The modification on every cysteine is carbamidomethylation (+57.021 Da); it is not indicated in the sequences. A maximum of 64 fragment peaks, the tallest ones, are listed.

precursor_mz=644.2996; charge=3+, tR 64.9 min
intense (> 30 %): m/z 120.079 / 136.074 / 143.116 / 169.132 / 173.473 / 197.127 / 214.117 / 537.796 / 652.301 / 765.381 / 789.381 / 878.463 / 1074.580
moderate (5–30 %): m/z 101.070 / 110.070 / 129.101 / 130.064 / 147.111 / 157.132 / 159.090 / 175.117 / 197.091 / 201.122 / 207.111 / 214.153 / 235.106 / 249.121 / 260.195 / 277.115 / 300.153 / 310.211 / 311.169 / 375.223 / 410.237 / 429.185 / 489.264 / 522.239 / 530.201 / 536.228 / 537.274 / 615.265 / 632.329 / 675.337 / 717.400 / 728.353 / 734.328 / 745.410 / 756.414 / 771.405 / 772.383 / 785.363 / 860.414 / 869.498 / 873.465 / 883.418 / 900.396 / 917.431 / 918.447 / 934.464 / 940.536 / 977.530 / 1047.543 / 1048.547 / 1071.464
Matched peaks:
mz,ion
147.111,y1
260.195,y2
375.223,y3
489.264,y4
675.337,y5
789.381,y6
860.414,y7
917.431,y8
235.106,b2
429.185,b4
615.265,b5
728.353,b6
785.363,b7
900.396,b8
1071.464,b10
536.228,b10++
129.101,y1-H2O
207.111,a2
110.070,Imm-H
136.074,Imm-Y
159.090,Imm-W
Top hit: YAGHWLGDNGANWNDIK
Match probability: 0.99
Modified residues: none
Theoretical neutral mass: 1929.8758 Da
Cleavages seen: 14 of 16
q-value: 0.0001
Measured neutral mass: 1929.877 Da
Order taken from the database: Y1-A2, G3-H4

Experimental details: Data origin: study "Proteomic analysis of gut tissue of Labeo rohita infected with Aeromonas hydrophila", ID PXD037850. Sample species: Labeo rohita. Sample details: material: intestine tissue; treatment: vehicle (PBS injection); time: 48 hours post infection. The digestion used trypsin. Fragmentation: HCD; instrument: Orbitrap Fusion.